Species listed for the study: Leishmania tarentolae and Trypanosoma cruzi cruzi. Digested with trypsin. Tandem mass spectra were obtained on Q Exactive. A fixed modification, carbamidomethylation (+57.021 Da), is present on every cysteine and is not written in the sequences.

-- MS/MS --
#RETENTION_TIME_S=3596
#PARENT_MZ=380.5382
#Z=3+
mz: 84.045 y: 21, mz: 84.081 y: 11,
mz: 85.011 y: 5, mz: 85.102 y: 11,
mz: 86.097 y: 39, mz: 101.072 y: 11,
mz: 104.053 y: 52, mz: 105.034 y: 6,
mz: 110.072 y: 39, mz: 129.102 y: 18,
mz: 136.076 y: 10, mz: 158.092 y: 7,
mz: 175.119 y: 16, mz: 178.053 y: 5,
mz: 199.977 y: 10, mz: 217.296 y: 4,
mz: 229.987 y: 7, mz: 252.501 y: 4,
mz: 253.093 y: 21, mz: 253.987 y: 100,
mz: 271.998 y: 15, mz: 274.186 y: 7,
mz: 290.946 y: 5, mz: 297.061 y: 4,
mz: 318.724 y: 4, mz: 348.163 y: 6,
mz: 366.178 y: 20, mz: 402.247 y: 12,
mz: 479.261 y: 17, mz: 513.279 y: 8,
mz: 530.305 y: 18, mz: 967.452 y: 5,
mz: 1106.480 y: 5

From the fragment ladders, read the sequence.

For the precursor at m/z 380.5382 in charge state 3+, the neutral mass is 1138.593 Da.

Take water plus a proton (19.018) as the start and read the y series from the C-terminus:
y1 175.119: +156.101 = R
y2 274.186: +99.067 = V
y3 402.247: +128.061 = Q
y4 530.305: +128.058 = Q
Taking the last y ion from MH+ leaves 609.30 = a gap (residues unknown)

The b series is read from the N-terminus and starts from a proton (1.007):
b2 253.093: +252.086 = a gap consistent with D + H
b3 366.178: +113.085 = L/I
b4 479.261: +113.083 = L/I

From b 479.261, y 530.305 and the neutral mass: 131.04 = M

What the steps support is [252.086 Da]LLMQQVR; they leave the rest open. L is written for L/I.

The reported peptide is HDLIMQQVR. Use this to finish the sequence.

252.086 = HD (calculated 252.086)
Its calculated mass is 1138.592 Da, and the precursor gives 1138.593.

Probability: 0.99
Peak annotations:
m/z 104.053: imm M
m/z 110.072: imm H
m/z 86.097: imm L/I
m/z 253.093: b2
m/z 84.045: imm Q-NH3
m/z 366.178: b3
m/z 530.305: y4
m/z 479.261: b4
m/z 175.119: y1
m/z 402.247: y3
m/z 101.072: imm Q
m/z 513.279: y4-NH3
m/z 274.186: y2
m/z 158.092: y1-NH3
m/z 348.163: b3-H2O